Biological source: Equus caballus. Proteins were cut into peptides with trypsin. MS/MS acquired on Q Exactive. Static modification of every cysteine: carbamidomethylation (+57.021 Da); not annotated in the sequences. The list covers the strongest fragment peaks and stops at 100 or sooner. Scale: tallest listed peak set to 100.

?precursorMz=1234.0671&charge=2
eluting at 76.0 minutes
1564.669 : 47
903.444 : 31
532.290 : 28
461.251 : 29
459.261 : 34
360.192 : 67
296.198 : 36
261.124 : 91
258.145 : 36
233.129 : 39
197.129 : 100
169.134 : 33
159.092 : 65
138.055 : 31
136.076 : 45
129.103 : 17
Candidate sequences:
1) YPVVSIEDPFDQDDWEAWQK | 90%
Molecular formula: C114H155N25O37; Mass error: +7.3 ppm; Share of listed intensity explained: 96%; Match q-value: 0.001; Termini: one end was not made by the enzyme
Explained peaks:
m/z 129.103: y_1-H2O
m/z 136.076: immonium Y
m/z 159.092: immonium W
m/z 169.134: int. PV-CO
m/z 197.129: int. PV
m/z 233.129: a_2
m/z 258.145: y_2-NH3
m/z 261.124: b_2
m/z 296.198: int. PVV
m/z 360.192: b_3
m/z 459.261: b_4
m/z 461.251: y_3
m/z 532.290: y_4
m/z 903.444: b_8
m/z 1564.669: y_12